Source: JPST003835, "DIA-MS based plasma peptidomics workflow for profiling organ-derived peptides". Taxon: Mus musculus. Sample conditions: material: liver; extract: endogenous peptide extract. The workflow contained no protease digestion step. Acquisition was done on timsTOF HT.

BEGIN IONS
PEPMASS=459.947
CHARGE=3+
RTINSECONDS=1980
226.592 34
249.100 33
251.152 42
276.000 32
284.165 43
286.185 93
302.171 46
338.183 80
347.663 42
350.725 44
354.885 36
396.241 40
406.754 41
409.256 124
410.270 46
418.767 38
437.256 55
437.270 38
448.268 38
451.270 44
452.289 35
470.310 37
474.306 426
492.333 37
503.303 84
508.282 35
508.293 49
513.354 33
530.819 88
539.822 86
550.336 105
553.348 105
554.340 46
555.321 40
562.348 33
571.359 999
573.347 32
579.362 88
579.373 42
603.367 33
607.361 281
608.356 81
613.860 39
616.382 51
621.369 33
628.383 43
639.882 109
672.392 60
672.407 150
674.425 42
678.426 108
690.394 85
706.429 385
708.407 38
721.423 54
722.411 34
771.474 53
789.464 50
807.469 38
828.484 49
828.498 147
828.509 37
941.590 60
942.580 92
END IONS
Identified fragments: y4 at 474.306; y5 +P at 571.359; y5++ at 286.185; y6 +T at 672.407; y7 +V at 771.474; y8 +G at 828.498; y9 +L at 941.590; y10++ +H at 539.822; y12++ +SL at 639.882; b4 at 437.256; b5 +L at 550.336; b6 +G at 607.361; b7 +V at 706.429; b8 +T at 807.469; y5-H2O at 553.348; y5-NH3 at 554.340; y10-H2O++ at 530.819; b8-H2O at 789.464; a4 at 409.256; a6 at 579.362; int(LH) at 251.152; int(SLH) at 338.183; int(SLHL) at 451.270
Shortlist:
1. VSLHLGVTPSVLR | secure, 99%
Modifications: none
Chemical formula: C62H108N18O17
Calculated mass: 1376.8140 Da
Share of listed intensity explained: 66%
Bonds covered: 8 of 12
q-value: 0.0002
Species: Mus musculus
Order not shown by the fragments: S2-L3, S10-R13